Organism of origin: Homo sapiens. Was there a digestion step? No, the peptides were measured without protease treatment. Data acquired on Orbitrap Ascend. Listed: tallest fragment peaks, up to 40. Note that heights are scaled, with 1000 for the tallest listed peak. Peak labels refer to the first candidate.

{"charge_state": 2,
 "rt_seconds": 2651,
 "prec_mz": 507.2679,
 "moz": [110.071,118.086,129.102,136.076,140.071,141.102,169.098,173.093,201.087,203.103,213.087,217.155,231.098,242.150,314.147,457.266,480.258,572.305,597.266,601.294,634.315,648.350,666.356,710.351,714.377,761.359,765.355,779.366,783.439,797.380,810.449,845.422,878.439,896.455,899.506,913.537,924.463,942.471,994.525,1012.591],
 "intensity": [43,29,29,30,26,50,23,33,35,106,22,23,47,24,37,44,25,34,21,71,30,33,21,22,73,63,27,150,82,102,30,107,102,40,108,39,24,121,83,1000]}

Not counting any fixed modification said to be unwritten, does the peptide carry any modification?
No reportable modification.

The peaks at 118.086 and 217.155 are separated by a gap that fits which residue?
gap=99.069; residue=valine (V); residue mass=99.068

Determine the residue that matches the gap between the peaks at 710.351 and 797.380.
The interval measures 87.029 and matches serine (S), residue mass 87.032.

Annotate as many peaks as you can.
110.071,immonium H
118.086,y1
203.103,a2
213.087,b2-H2O
217.155,y2
231.098,b2
480.258,internal TQHL
597.266,b5
710.351,b6
779.366,b7-H2O
783.439,y7
797.380,b7
878.439,b8-H2O
896.455,b8

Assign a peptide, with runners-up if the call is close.
  TETQHLSVV, probability 99%
Probable second peptide in the scan: APMLSTVHSA [z=2] - b2 169.098, y3 314.147, y6 601.294, y7 714.377, y8 845.422, b9 924.463, y9 942.471